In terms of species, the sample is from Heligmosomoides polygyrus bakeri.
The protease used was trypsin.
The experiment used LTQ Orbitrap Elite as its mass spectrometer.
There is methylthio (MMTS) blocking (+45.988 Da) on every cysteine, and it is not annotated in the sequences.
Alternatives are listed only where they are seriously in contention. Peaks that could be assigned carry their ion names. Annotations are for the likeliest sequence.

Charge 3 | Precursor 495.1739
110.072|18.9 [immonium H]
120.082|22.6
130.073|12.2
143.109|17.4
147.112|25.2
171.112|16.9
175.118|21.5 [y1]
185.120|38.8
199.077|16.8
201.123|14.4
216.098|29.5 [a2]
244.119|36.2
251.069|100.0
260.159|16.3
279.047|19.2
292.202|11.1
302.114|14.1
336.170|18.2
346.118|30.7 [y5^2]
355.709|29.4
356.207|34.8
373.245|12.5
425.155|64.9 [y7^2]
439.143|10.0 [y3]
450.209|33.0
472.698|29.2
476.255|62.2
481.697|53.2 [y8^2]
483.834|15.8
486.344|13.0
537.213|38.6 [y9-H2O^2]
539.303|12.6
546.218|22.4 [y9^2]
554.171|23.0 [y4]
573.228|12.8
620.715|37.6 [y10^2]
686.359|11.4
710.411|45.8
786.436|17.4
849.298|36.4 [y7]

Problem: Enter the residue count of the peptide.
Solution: 12 residues long.

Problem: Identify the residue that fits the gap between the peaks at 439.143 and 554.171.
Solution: The gap amounts to 115.028; the matching residue is aspartate (D) at residue mass 115.027.

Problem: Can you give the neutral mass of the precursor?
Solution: 1482.500 Da [(m/z − 1.00728) × 3].

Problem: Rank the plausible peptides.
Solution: NECELGTHDCDR (firm)

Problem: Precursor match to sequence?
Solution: Since the calculated m/z is 495.1738, the error works out to +0.2 ppm.

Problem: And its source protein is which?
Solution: VWFA domain-containing protein (HPBE_LOCUS5306, A0A3P8AHZ4), residues 591 to 602.

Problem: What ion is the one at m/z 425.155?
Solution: m/z 425.155, ion y7^2, the last 7 residues (GTHDCDR), charge 2+.